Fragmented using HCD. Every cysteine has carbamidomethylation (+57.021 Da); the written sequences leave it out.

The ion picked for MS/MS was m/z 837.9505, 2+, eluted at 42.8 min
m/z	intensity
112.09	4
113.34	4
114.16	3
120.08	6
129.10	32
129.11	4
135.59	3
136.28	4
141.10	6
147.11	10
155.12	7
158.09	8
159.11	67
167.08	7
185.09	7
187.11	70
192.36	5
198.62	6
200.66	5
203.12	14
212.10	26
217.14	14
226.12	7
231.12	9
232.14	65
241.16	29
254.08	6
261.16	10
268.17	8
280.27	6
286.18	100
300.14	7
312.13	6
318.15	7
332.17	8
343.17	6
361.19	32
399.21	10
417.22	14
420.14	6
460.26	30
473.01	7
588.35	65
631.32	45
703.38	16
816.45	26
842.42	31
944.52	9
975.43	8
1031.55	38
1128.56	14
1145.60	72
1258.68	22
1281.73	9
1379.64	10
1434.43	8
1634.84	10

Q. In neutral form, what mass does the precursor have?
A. Taking the proton mass 1.00728 off the m/z and then multiplying by 2 gives 1673.886 Da.

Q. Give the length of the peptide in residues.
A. Residues: 15.

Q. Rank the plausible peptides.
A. SVVMINSQLDKVEGR, high, 99%

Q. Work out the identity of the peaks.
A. 286.18 [b3], 1145.60 [y10], 187.11 [b2], 159.11 [a2], 232.14 [y2], 588.35 [y5], 1031.55 [y9], 361.19 [y3], 842.42 [b8-NH3], 460.26 [y4], 816.45 [y7], 1258.68 [y11], 703.38 [y6], 203.12 [internal VM-CO], 417.22 [b4], 1128.56 [y10-NH3], 399.21 [b4-H2O], 944.52 [y8], 231.12 [internal VM], 268.17 [b3-H2O], 158.09 [y1-NH3], 343.17 [y3-H2O], 112.09 [imm. R-NH3]

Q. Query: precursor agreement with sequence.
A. The theoretical value, m/z 837.9458, yields a relative error of +5.6 ppm.

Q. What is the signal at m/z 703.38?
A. The peak at m/z 703.38 is y6: the last 6 residues (DKVEGR), charge 1+.